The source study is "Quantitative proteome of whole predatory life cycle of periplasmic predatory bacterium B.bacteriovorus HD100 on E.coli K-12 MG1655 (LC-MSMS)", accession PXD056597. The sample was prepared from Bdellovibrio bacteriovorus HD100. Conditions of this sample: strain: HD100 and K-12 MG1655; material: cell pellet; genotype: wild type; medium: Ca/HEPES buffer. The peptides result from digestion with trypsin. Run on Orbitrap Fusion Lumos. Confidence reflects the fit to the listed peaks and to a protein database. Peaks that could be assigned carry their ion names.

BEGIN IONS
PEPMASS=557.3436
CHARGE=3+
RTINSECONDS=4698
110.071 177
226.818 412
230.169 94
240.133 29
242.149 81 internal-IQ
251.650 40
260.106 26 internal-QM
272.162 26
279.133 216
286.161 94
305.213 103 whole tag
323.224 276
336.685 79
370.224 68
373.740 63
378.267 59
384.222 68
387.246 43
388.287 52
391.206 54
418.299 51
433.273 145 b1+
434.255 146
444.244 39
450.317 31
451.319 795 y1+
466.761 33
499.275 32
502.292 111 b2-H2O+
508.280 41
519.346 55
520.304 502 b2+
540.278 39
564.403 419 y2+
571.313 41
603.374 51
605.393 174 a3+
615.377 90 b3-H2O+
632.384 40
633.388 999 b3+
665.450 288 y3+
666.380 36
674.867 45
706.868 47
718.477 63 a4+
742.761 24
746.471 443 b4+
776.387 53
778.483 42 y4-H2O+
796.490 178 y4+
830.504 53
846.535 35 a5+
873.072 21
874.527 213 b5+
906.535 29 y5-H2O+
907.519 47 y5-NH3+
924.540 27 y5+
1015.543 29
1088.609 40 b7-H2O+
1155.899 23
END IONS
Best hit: (tmtpro)-QSLIQMTLK(tmtpro) (prob. 99%)
Molecular formula: C62[13C]14H134N14[15N]4O20S | Precursor error: -0.2 ppm | Bond coverage: 8 of 8 | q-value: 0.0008 | From protein: Aspartate carbamoyltransferase (pyrB, Q6MPJ8) | Protein's organism: Bdellovibrio bacteriovorus | Precursor neutral mass: 1669.009 Da | Order taken from the database: none